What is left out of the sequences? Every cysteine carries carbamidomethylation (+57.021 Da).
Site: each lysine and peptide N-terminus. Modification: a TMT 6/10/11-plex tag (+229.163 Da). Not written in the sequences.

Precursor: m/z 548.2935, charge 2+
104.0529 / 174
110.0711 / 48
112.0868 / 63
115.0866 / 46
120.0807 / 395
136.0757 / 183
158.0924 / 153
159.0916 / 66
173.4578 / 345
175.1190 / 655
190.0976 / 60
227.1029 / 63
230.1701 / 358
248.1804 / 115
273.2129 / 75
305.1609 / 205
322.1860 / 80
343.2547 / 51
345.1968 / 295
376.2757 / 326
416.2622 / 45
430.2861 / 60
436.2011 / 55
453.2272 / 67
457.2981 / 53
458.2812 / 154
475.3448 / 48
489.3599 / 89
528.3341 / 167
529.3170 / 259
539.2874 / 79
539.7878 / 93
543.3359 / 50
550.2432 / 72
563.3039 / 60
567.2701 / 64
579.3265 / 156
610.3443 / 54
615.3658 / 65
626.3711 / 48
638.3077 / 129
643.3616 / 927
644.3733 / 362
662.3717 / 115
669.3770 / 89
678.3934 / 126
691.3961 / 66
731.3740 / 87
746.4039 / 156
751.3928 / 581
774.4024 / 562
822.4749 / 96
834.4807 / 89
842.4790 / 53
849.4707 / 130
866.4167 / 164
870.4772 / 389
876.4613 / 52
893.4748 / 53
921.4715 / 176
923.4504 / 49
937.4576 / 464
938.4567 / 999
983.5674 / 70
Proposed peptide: DLANMFR
Estimated confidence: 0.99
Bonds covered: 6 of 6; Source protein: NmrA-like family domain-containing protein 1 (NMRAL1, Q9HBL8); Species: Homo sapiens; Observed mass: 1094.572 Da; Order taken from the database: none
Identified fragments:
y(1)	175.1190
y(2)	322.1860
y(3)	453.2272
y(4)	567.2701
y(5)	638.3077
y(6)	751.3928
b(1)	345.1968
b(2)	458.2812
b(3)	529.3170
b(4)	643.3616
b(5)	774.4024
b(6)	921.4715
y(1)-17	158.0924
y(2)-17	305.1609
y(3)-17	436.2011
y(4)-17	550.2432
a(2)	430.2861
a(4)	615.3658
a(5)	746.4039
a(6)	893.4748
p-18^2	539.2874
imm M	104.0529
imm R-17	112.0868
imm F	120.0807
whole tag	230.1701
p-18^2 iso1	539.7878

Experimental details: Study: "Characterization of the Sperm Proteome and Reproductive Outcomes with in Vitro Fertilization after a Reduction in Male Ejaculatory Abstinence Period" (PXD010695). The analysed material came from Homo sapiens. Sample details: material: sperm from semen; clinical group: normal. The proteins had been digested by trypsin. Acquisition details: instrument Orbitrap Fusion, fragmentation HCD.